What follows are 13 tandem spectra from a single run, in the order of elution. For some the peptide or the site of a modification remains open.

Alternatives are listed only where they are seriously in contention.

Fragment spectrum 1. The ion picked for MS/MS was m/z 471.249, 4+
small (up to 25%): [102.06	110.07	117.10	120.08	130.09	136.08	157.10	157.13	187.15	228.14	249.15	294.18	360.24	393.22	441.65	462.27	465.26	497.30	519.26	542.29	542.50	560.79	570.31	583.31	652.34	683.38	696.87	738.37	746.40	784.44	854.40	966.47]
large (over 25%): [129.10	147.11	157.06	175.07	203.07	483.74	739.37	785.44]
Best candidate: IRTSEKEFEPFNKEK [60%]
Precursor neutral mass: 1880.967 Da
Assignments:
y1 147.11
b9++ 560.79
y1-H2O 129.10
y1-NH3 130.09
immonium E 102.06
immonium F 120.08

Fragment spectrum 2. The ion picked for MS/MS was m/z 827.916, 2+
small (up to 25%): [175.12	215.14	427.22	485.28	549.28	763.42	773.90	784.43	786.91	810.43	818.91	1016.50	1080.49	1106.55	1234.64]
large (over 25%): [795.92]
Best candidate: EITTIYRNDGVAM[Oxidation]R [60%]
Precursor neutral mass: 1653.817 Da
Assignments:
y1 175.12
y5 549.28
b9 1106.55
y5-CH4SO 485.28
y9-NH3 1080.49
b4-H2O 427.22
a2 215.14
precursor-CH4SO++ 795.92
precursor-H2O++ 818.91

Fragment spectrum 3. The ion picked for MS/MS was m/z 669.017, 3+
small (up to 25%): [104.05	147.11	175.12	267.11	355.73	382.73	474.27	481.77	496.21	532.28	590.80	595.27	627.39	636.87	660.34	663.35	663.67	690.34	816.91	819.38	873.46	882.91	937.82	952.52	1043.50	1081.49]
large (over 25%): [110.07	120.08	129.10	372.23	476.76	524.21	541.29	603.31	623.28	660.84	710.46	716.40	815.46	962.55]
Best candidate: MKISSHEMVPTHEIIPR [90%]
Elemental formula: C87H145N25O25S2
Precursor neutral mass: 2004.029 Da
Order taken from the database: M1-K2, S4-V9, P10-T11, E13-P16
Assignments:
y1 175.12
y5 627.39
y6++ 382.73
y8 962.55
y8++ 481.77
y14++ 816.91
y15++ 873.46
b9 1043.50
precursor-NH3+++ 663.35
immonium M 104.05
immonium H 110.07

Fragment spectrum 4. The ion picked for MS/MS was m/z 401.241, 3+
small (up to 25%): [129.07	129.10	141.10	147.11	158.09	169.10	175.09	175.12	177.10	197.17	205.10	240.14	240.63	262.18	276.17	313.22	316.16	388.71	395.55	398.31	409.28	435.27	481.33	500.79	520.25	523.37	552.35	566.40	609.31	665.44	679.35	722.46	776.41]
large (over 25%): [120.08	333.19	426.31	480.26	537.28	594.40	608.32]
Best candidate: KAIIPAAGFGTR [99%]
Elemental formula: C55H92N16O14
Precursor neutral mass: 1200.701 Da
Order taken from the database: K1-I3
Assignments:
y1 175.12
y2 276.17
y3 333.19
y4 480.26
y4++ 240.63
y5 537.28
y6 608.32
y7 679.35
y8 776.41
y8++ 388.71
b3 313.22
b4 426.31
b5 523.37
b5++ 262.18
b6 594.40
b7 665.44
b8 722.46
b9++ 435.27
y1-NH3 158.09
y3-NH3 316.16
y5-NH3 520.25
b4-NH3 409.28
a4 398.31
a6 566.40
internal AG 129.07
internal PA-CO 141.10
internal PA 169.10
internal GF-CO 177.10
internal GF 205.10
internal PAA 240.14
immonium F 120.08

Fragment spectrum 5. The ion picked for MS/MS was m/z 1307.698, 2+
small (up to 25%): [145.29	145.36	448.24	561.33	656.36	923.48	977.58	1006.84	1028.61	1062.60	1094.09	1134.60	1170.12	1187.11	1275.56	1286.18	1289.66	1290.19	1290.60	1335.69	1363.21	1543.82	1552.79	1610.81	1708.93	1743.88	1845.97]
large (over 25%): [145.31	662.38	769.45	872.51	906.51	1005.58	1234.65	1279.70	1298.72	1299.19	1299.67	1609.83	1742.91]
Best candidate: LKGEEVIHVGGTDNHGVPITLTAEK [99%]
Elemental formula: C114H188N32O38
Precursor neutral mass: 2613.381 Da
Order taken from the database: L1-K2, G3-E4, E5-V6, G11-D13, N14-H15, G16-V17, P18-I19
Assignments:
y4 448.24
y5 561.33
y6 662.38
y8 872.51
y10 1028.61
y12 1279.70
y15 1552.79
y16 1609.83
y17 1708.93
y18 1845.97
y18++ 923.48
y21++ 1094.09
y23++ 1187.11
b6 656.36
b7 769.45
b8 906.51
b9 1005.58
b10 1062.60
b13 1335.69
b17 1742.91
b22++ 1134.60
b23++ 1170.12
b24++ 1234.65
a9 977.58
precursor-H2O++ 1298.72
precursor-NH3++ 1299.19

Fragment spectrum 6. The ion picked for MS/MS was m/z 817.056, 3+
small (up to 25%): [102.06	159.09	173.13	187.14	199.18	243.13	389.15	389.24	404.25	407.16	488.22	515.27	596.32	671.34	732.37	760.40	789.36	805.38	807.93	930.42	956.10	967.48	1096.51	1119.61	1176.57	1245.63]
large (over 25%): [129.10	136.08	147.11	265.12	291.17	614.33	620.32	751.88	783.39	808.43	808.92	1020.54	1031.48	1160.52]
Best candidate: EYNVLKENDALETM[Oxidation]YSEIGSK [99%]
Elemental formula: C105H165N25O40S
Precursor neutral mass: 2448.146 Da
Order taken from the database: E1-N3, V4-L11, S16-E17, G19-S20
Assignments:
y1 147.11
y3 291.17
y4 404.25
y6 620.32
y7 783.39
y8 930.42
y9 1031.48
y10 1160.52
b3 407.16
y1-H2O 129.10
y9-CH4SO 967.48
y10-CH4SO 1096.51
b3-H2O 389.15
b4-H2O 488.22
a1 102.06
a2 265.12
immonium Y 136.08

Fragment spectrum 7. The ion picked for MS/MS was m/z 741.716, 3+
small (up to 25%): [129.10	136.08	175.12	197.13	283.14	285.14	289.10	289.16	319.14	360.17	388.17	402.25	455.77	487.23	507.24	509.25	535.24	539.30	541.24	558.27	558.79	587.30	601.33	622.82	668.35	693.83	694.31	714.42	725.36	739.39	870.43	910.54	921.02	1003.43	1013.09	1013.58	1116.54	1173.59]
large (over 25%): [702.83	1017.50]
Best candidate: IPVSMHEWMTTPVIPNKDK [60%]
Precursor neutral mass: 2222.126 Da
Assignments:
y5 601.33
y6 714.42
y8 910.54
y8++ 455.77
y1-H2O 129.10

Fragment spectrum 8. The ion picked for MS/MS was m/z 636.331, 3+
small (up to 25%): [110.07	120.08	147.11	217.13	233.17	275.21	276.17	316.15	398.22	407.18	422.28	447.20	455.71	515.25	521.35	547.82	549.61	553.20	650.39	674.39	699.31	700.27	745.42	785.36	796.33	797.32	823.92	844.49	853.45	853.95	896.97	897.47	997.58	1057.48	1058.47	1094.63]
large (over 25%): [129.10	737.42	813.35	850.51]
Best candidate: IFHEGDNPFLSEVFKK [99%]
Elemental formula: C90H131N21O25
Precursor neutral mass: 1905.971 Da
Order taken from the database: I1-F2, E4-D6
Assignments:
y1 147.11
y2 275.21
y3 422.28
y4 521.35
y5 650.39
y6 737.42
y7 850.51
y8 997.58
y9 1094.63
y9++ 547.82
y14++ 823.92
y14+++ 549.61
b3 398.22
b6 699.31
b7 813.35
b7++ 407.18
b8++ 455.71
b9 1057.48
y1-H2O 129.10
b7-NH3 796.33
b8-NH3++ 447.20
a2 233.17
a7 785.36
internal FK 276.17
internal SEV 316.15
immonium H 110.07
immonium F 120.08

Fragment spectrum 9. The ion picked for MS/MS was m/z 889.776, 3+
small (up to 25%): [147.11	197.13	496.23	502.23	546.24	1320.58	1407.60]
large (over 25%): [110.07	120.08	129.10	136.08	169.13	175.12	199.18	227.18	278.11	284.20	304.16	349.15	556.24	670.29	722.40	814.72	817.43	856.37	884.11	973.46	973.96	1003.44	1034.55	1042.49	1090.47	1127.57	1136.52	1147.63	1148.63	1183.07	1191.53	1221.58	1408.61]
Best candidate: LLGLGMHPTLNLSETSFWNHDER [99%]
Elemental formula: C118H179N33O36S
Precursor neutral mass: 2666.306 Da
Order taken from the database: L4-H7, P8-N11, H20-D21
Assignments:
y1 175.12
y2 304.16
y4 556.24
y5 670.29
y6 856.37
y7 1003.44
y7++ 502.23
y8 1090.47
y9 1191.53
y10 1320.58
y11 1407.60
y16++ 973.46
b2 227.18
b3 284.20
b7 722.40
b11 1147.63
a2 199.18
precursor-NH3+++ 884.11
immonium H 110.07
immonium F 120.08
y16++ iso1 973.96
b11 iso1 1148.63
y11 iso1 1408.61

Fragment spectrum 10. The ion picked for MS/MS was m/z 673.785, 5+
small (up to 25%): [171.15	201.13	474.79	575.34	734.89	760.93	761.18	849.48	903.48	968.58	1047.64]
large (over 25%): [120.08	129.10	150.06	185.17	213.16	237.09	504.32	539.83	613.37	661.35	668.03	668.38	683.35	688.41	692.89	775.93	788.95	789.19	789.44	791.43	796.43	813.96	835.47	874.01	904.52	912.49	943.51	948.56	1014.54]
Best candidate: IVLETEKLLNSDALKAEIPAVGEDIKVMGLR [60%]
Precursor neutral mass: 3363.889 Da
Assignments:
y5 575.34
y13++ 692.89
y15++ 813.96
y16++ 849.48
b2 213.16
y17-H2O++ 904.52
b7-NH3 796.43
a2 185.17

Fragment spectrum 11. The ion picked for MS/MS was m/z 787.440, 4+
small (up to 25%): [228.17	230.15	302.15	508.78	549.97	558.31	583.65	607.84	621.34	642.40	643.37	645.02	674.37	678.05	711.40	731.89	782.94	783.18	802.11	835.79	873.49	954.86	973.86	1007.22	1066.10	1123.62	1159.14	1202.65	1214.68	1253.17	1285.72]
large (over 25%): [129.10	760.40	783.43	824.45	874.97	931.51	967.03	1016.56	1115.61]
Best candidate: KVGPFLTSADVVAITKGDIISQAEREVFR [99%]
Elemental formula: C141H232N38O43
Precursor neutral mass: 3145.731 Da
Order taken from the database: K1-V2, P4-F5, I19-R29
Assignments:
y11++ 674.37
y12++ 731.89
y13++ 760.40
y14++ 824.45
y14+++ 549.97
y15++ 874.97
y15+++ 583.65
y16++ 931.51
y16+++ 621.34
y17++ 967.03
y17+++ 645.02
y18+++ 678.05
y19++ 1066.10
y20++ 1123.62
y21++ 1159.14
y22++ 1202.65
y22+++ 802.11
y23++ 1253.17
y23+++ 835.79
y24+++ 873.49
y26+++ 954.86
y27+++ 973.86
b2 228.17
b6 642.40
b10 1016.56
b10++ 508.78
b11 1115.61
b11++ 558.31
b12 1214.68
b12++ 607.84
b13 1285.72
b13++ 643.37
precursor-H2O++++ 782.94
precursor-NH3++++ 783.18
internal TK 230.15
internal GPF 302.15
precursor-NH3++++ iso1 783.43

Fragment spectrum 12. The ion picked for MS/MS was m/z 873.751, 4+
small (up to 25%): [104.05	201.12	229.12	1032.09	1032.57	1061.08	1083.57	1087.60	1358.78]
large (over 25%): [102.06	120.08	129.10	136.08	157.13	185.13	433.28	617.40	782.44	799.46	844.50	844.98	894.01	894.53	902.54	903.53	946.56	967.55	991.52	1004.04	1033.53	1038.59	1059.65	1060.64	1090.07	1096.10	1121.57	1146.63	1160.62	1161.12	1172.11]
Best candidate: LAYAKEILGKTLAISDVFEAGEIIDTLAITKGK [90%]
Elemental formula: C160H267N37O49
Precursor neutral mass: 3490.975 Da
Order taken from the database: L1-A2, Y3-L8, G9-I14, S15-D16, D25-L27, A28-I29, T30-K33
Assignments:
y4 433.28
y6 617.40
y9 946.56
y10 1059.65
y13 1358.78
y19++ 1004.04
b2 185.13
b8 902.54
b16++ 844.50
b17++ 894.01
b18++ 967.55
b19++ 1032.09
b21++ 1096.10
b22++ 1160.62
y1-H2O 129.10
b21-NH3++ 1087.60
a2 157.13
internal IS 201.12
internal ID 229.12
immonium E 102.06
immonium F 120.08
immonium Y 136.08
b22++ iso1 1161.12

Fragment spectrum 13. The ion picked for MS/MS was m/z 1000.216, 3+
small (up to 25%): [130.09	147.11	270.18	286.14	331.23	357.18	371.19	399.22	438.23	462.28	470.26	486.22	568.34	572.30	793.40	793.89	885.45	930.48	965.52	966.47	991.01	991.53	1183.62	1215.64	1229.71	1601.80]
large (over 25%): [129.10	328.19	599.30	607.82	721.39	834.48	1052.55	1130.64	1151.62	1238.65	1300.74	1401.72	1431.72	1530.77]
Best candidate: VSRDAAVMLAEALEEIAVDVAKEAVSLAK [90%]
Elemental formula: C130H224N34O44S
Precursor neutral mass: 2997.626 Da
Order taken from the database: V1-E11, L13-E15, D19-S26, L27-A28
Assignments:
y1 147.11
y3 331.23
y11 1130.64
y12 1229.71
y13 1300.74
b11++ 572.30
b12++ 607.82
b15++ 793.40
b17++ 885.45
y1-H2O 129.10
y1-NH3 130.09
b12-NH3++ 599.30
internal DAAV 357.18
Likely co-fragmented peptide: LDVAAEYSVSMLSTAMALK (2+, m/z 1000.50): b3 328.19, b4 399.22, y4 462.28, b5 470.26, y7 721.39, y8 834.48, y9 965.52, y10 1052.55, y11 1151.62, y12 1238.65, y13 1401.72

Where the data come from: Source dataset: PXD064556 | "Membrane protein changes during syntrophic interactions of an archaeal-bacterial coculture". Species listed for the study: Nitratidesulfovibrio vulgaris str. Hildenborough and Methanococcus maripaludis S2. Recorded for this sample: treatment: monoculture; material: whole cells; medium: CCMA medium, anaerobic, 37 °C; time: stationary phase. The digestion used trypsin. Fragment spectra were generated by HCD and measured on Orbitrap Exploris 480.